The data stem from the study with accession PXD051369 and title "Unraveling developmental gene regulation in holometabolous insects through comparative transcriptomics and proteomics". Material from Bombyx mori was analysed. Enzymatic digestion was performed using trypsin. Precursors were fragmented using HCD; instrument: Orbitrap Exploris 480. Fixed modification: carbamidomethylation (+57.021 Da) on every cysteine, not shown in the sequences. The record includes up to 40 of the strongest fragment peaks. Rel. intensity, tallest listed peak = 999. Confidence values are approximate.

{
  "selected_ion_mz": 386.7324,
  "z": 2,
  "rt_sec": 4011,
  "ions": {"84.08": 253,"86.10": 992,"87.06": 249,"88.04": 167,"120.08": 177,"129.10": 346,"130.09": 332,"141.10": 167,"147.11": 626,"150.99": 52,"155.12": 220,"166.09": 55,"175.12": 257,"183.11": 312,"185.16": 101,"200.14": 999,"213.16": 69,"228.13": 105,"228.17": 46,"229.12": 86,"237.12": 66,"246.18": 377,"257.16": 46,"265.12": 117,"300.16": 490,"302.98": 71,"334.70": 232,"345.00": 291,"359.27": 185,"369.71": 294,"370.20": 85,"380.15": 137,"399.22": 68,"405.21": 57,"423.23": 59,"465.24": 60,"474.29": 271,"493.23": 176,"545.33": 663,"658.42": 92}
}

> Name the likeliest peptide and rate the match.
NLADLVK, probability 0.99

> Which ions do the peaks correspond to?
147.11 -> y1 | 246.18 -> y2 | 359.27 -> y3 | 474.29 -> y4 | 545.33 -> y5 | 658.42 -> y6 | 228.13 -> b2 | 129.10 -> y1-H2O | 130.09 -> y1-NH3 | 228.17 -> y2-H2O | 87.06 -> a1 | 200.14 -> a2 | 185.16 -> internal LV-CO | 213.16 -> internal LV | 229.12 -> internal DL | 300.16 -> internal LAD | 399.22 -> internal ADLV | 84.08 -> immonium K-NH3 | 86.10 -> immonium L/I | 88.04 -> immonium D

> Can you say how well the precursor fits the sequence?
Computed m/z 386.7318, giving +1.5 ppm error.

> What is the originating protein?
V-type proton ATPase subunit C (692828, Q2F673), residues 164 to 170.